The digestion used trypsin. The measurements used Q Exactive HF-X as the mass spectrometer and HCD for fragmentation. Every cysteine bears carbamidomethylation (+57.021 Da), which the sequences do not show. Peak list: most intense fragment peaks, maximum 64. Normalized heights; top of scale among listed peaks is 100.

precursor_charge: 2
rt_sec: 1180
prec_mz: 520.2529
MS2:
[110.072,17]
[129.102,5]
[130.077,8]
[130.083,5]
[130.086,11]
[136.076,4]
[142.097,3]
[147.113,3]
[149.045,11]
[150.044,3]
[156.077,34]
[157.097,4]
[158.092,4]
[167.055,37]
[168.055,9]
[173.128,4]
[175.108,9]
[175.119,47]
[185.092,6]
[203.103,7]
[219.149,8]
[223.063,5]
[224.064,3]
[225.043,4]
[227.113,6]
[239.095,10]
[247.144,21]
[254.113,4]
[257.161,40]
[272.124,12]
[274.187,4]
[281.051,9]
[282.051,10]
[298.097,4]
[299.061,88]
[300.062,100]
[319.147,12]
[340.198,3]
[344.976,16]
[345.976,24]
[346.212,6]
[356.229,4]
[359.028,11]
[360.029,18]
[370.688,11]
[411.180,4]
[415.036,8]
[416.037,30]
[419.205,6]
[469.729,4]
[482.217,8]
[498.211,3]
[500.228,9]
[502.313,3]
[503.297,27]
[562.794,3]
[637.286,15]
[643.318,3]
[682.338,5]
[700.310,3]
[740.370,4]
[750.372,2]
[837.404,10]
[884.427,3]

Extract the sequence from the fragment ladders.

The uncharged mass of the precursor at m/z 520.2529 (2+) is 1038.491 Da.

Here is the y series, read from the C-terminus and starting from water plus a proton (19.018):
y1 156.077: +137.059 = H
y2 227.113: +71.036 = A
y3 340.198: +113.085 = L/I
y4 500.228: +160.030 = C(+57.02)
y5 637.286: +137.058 = H
y6 750.372: +113.086 = L/I
y7 837.404: +87.032 = S
Last y ion to MH+: 202.09 = a gap (could be A + M, or T + T, in either order)

b ions, from the N-terminus, starting at a proton (1.007):
b2 203.103: +202.096 = a gap (could be A + M, or T + T, in either order)
b? 700.310: +497.207 = residues not identified by this step
b? 884.427: +184.117 = a gap (could be A + L/I, in either order)
Gap from the last b ion to MH+ - H2O: 137.06 = H

Reading, N- to C-terminus: [gap 202.096]SLHCLAH (unresolved stretches are given as masses). Leu and Ile weigh the same, so both are written L.

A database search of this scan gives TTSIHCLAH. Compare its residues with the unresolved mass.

202.096: TT, 202.095 by calculation
Calculated mass 1038.492 Da; observed 1038.491 Da.

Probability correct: 0.99
Peak identities: {"y1": 156.077, "Imm-H": 110.072, "y5": 637.286, "b3-H2O": 272.124, "y5^2": 319.147, "y7": 837.404, "a2": 175.108, "y4": 500.228, "y4-H2O": 482.217, "b2": 203.103, "y7^2": 419.205, "y2": 227.113, "b2-H2O": 185.092, "y8^2": 469.729, "b6": 700.310, "y3": 340.198, "b8": 884.427, "y6": 750.372}